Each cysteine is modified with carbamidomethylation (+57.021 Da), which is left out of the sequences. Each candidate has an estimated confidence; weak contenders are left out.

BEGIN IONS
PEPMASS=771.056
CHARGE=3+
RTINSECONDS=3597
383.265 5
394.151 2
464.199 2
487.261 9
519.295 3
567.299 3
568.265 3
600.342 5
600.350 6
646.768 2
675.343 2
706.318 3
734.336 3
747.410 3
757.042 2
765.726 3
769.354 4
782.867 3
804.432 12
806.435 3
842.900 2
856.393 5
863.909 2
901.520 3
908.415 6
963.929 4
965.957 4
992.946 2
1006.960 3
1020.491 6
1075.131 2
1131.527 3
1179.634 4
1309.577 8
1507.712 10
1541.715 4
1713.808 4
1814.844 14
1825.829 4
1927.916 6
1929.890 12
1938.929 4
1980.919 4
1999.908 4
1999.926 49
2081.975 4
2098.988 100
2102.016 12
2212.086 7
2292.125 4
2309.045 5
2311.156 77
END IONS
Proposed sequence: VIVANPHGITCQGCGFINTPR
Estimated probability: 99%
Modifications: only the fixed ones
Formula: C99H159N31O29S2
Theoretical neutral mass: 2310.1361 Da
Cleavages seen: 13 of 20
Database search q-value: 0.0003
Observed mass: 2310.146 Da
Order not fixed by the main ion series: P6-I9, C11-C14, P20-R21
Labelled peaks:
383.265  b4+
487.261  y4+
600.350  y5+
646.768  y11-NH3++
747.410  y6+
782.867  b15++
804.432  y7+
856.393  b16++
901.520  b9+
1020.491  b19++
1131.527  y10-H2O+
1309.577  y11+
1507.712  b14+
1814.844  y16+
1938.929  b18+
1999.926  y18+
2081.975  y19-NH3+
2098.988  y19+
2212.086  y20+

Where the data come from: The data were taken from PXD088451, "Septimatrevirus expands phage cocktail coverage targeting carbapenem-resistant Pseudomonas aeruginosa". enzyme=trypsin. The mass spectrometer used for acquisition was timsTOF HT.